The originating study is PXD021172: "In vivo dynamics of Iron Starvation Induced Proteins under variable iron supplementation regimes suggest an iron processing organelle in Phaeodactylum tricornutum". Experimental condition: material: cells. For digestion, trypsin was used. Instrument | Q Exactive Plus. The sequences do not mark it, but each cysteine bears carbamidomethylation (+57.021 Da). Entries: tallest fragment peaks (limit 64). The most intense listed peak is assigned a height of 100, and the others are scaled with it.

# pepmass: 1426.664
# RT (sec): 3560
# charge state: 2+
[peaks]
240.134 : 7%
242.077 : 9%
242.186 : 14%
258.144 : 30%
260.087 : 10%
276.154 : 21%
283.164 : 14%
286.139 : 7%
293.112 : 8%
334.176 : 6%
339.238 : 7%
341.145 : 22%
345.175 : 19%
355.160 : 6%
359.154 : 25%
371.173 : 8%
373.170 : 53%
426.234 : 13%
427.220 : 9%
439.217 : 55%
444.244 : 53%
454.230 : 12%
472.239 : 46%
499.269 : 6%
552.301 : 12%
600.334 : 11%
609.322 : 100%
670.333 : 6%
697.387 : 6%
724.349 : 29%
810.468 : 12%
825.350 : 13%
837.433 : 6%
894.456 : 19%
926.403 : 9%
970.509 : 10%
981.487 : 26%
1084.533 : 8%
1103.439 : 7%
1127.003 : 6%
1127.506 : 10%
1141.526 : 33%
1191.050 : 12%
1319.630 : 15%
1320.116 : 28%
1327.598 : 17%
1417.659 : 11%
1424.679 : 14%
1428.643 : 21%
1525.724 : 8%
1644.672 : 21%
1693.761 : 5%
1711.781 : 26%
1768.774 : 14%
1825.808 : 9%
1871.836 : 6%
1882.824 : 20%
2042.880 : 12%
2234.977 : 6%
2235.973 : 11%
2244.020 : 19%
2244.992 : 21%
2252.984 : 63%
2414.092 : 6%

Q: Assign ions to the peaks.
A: 276.154 y(2) | 439.217 y(3) | 552.301 y(4) | 609.322 y(5) | 724.349 y(6) | 837.433 y(7) | 894.456 y(8) | 981.487 y(9) | 1141.526 y(10) | 1327.598 y(11) | 1428.643 y(12) | 1768.774 y(16) | 1825.808 y(17) | 1882.824 y(18) | 2042.880 y(19) | 2252.984 y(21) | 1127.003 y(21)++ | 1191.050 y(22)++ | 1319.630 y(25)++ | 359.154 b(4) | 472.239 b(5) | 600.334 b(6) | 697.387 b(7) | 810.468 b(8) | 970.509 b(9) | 1084.533 b(11) | 1424.679 b(15) | 1525.724 b(16) | 1871.836 b(18) | 2244.020 b(22) | 2414.092 b(24) | 258.144 y(2)-H2O | 1693.761 y(15)-H2O | 2234.977 y(21)-H2O | 2235.973 y(21)-NH3 | 341.145 b(4)-H2O | 454.230 b(5)-H2O | 444.244 a(5) | 1417.659 precursor-H2O++ | 242.077 DSG-H2O internal | 242.186 LK internal | 260.087 DSG internal | 286.139 GLD internal | 293.112 YE internal | 334.176 GLY internal | 339.238 LKP internal | 371.173 PLC internal | 373.170 DSGL internal | 499.269 KPLC internal | 1127.506 y(21)++ 13C

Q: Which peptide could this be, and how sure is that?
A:
1. VDSGLKPLCGGGPGETWCSGLDGLYEK	99%

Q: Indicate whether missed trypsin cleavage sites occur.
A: No missed cleavages.

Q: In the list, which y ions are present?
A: y2, y3, y4, y5, y6, y7, y8, y9, y10, y11, y12, y16, y17, y18, y19, y21, y22 and y25.

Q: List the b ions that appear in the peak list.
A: b4, b5, b6, b7, b8, b9, b11, b15, b16, b18, b22 and b24.

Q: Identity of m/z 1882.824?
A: At m/z 1882.824 the ion is y(18), which denotes the last 18 residues (GGGPGETWCSGLDGLYEK), charge 1+.